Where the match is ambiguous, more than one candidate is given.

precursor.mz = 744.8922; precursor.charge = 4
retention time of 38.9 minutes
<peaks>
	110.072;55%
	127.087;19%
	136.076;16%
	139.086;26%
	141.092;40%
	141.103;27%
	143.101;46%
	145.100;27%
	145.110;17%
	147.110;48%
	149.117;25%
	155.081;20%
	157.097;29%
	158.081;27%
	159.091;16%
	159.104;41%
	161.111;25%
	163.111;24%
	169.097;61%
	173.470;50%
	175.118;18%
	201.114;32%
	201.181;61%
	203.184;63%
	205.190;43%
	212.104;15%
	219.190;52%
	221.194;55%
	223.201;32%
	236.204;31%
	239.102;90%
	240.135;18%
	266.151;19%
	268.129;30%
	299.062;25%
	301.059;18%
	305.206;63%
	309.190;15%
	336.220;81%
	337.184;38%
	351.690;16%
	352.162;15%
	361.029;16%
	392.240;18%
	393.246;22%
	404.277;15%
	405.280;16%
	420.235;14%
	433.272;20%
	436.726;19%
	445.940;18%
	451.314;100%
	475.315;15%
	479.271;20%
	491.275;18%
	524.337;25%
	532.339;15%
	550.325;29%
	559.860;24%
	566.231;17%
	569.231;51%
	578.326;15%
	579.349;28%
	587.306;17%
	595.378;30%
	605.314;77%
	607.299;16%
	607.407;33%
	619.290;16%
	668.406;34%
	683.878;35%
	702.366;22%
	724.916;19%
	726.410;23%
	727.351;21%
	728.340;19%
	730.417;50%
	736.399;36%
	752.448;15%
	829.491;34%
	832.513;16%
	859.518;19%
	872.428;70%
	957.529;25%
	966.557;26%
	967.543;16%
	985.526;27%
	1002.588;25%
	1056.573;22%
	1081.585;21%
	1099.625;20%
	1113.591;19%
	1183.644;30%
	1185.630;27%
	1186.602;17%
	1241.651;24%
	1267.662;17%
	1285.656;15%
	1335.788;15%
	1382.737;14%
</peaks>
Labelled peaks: 451.314 -> y1+ | 491.275 -> b2+ | 550.325 -> y8++ | 587.306 -> b4-H2O+ | 605.314 -> b4+ | 607.407 -> y3+ | 683.878 -> y11++ | 702.366 -> b5+ | 832.513 -> y5+ | 872.428 -> b7+ | 957.529 -> a8+ | 985.526 -> b8+ | 1002.588 -> y7+ | 1056.573 -> b9+ | 1081.585 -> y21++ | 1099.625 -> y8+ | 1113.591 -> b10+ | 1241.651 -> b11+
Top hit: [iTRAQ8plex]-GEGGPP[Oxidation]GIAGQPGGTGPP[Oxidation]GPP[Oxidation]GPQGVK[iTRAQ8plex]
Estimated confidence: low
Other possibilities: [iTRAQ8plex]-GEGGPP[Oxidation]GIAGQP[Oxidation]GGTGPPGPP[Oxidation]GPQGVK[iTRAQ8plex] - very low

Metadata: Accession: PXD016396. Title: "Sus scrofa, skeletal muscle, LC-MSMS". The sample was prepared from Sus scrofa domesticus. Sample conditions: run type: fraction series; strain: Duroc x Landrace x Large White crossbred; material: longissimus dorsi skeletal muscle; multiplexed diets: control (1.31% lysine), lysine deficiency (0.83% lysine), lysine rescue, pooled reference; fraction: 12. The peptides come from proteins digested with trypsin. Instrument used: Orbitrap Fusion. Fragmentation used: HCD.